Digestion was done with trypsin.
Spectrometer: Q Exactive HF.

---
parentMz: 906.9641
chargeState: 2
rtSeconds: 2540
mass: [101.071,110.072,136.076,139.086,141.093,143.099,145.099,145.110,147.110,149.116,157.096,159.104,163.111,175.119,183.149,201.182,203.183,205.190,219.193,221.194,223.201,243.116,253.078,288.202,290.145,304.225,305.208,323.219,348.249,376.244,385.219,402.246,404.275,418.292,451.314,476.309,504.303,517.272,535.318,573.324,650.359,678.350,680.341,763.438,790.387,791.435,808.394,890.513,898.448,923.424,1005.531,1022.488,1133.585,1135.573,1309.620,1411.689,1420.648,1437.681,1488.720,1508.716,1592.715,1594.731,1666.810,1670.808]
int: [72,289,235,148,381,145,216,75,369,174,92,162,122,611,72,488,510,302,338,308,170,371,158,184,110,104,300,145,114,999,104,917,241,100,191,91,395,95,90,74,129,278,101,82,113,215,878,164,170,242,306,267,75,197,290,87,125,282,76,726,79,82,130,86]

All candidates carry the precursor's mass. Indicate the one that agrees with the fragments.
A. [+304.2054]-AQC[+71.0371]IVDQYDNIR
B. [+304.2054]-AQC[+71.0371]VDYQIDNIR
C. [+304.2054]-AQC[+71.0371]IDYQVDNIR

A, sequence [+304.2054]-AQC[+71.0371]IVDQYDNIR. The b and y ions that match come to 19 for A, 11 for B and 13 for C.

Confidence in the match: 90%
Explained peaks: 175.119: y1+ | 288.202: y2+ | 402.246: y3+ | 517.272: y4+ | 680.341: y5+ | 808.394: y6+ | 923.424: y7+ | 1022.488: y8+ | 1135.573: y9+ | 1309.620: y10+ | 1437.681: y11+ | 376.244: b1+ | 504.303: b2+ | 678.350: b3+ | 791.435: b4+ | 890.513: b5+ | 1005.531: b6+ | 1133.585: b7+ | 1411.689: b9+ | 385.219: y3-NH3+ | 790.387: y6-H2O+ | 1420.648: y11-NH3+ | 1508.716: b10-NH3+ | 476.309: a2+ | 650.359: a3+ | 763.438: a4+ | 898.448: precursor-NH3++ | 101.071: immonium Q | 136.076: immonium Y